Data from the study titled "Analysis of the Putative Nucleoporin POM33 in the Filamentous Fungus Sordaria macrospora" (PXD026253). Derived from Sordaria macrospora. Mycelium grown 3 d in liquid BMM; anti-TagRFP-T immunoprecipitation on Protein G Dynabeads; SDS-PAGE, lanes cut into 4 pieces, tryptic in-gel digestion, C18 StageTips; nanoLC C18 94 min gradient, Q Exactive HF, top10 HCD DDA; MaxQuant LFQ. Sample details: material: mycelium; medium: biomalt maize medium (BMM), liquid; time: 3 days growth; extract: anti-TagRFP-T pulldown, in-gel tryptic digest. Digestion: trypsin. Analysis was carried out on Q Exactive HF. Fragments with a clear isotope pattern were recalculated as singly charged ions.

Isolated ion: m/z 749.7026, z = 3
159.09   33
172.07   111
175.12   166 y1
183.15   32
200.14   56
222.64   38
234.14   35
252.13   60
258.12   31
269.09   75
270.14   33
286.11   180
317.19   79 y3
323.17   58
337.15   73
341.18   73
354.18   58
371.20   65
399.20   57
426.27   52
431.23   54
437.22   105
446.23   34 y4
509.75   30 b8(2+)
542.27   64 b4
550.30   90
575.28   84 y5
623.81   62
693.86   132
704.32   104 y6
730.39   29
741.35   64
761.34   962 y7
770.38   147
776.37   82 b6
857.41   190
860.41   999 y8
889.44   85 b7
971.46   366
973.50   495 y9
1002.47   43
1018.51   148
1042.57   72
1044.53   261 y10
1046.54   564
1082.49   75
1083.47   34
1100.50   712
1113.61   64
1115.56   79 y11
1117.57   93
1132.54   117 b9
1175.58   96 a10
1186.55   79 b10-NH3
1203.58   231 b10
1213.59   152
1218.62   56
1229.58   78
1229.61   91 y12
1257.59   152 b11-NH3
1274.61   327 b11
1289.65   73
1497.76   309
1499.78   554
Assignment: [+27.9949]-RKNDAYLENAAIVGEEEAAR (tentative); alternatively RK[+27.9949]NDAYLENAAIVGEEEAAR (speculative)